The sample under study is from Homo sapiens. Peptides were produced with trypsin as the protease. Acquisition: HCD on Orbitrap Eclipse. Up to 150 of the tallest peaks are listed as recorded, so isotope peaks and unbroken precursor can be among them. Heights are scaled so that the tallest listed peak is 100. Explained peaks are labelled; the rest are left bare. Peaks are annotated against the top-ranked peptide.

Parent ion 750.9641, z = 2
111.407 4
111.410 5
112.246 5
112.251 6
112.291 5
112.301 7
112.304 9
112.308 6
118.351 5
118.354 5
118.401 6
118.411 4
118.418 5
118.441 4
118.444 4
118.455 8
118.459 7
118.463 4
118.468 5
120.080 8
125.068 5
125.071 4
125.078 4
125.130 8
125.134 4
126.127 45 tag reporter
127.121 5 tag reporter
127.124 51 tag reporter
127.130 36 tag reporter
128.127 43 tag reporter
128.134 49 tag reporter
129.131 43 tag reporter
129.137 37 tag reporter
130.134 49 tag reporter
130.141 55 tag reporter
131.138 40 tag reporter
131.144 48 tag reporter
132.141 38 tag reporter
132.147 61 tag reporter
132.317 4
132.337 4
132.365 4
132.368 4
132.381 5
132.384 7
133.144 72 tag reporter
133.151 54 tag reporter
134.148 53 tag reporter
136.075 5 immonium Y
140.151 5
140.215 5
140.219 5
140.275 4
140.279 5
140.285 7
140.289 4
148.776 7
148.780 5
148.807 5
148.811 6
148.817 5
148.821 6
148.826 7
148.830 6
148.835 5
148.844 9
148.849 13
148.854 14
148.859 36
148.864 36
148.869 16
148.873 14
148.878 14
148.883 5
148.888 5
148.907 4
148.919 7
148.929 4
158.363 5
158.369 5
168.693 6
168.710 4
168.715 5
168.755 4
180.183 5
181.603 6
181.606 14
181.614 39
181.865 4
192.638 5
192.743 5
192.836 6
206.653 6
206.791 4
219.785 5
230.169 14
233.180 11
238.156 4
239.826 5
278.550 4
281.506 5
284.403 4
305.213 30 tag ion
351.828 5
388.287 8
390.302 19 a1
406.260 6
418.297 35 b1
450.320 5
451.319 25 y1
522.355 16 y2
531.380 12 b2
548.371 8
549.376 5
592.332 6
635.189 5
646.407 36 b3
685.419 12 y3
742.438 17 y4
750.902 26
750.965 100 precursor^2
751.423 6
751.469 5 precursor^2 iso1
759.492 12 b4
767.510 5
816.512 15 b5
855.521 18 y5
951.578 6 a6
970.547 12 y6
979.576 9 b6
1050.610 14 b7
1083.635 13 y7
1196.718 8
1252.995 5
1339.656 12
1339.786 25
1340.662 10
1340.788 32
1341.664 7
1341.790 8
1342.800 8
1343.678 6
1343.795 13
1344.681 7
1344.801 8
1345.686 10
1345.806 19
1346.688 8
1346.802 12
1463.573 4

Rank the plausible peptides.
[TMTpro]-IIDLGYAK[TMTpro]
Certainty: almost certain, 99%

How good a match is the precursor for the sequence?
The expected m/z is 750.9677, making the error -4.8 ppm.

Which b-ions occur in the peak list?
b1, b2, b3, b4, b5, b6 and b7.

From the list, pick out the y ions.
y1, y2, y3, y4, y5, y6 and y7.

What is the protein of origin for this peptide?
Inhibitor of nuclear factor kappa-B kinase subunit alpha (CHUK, O15111), residues 163 to 170 (not unique: other genes encoding it, 1).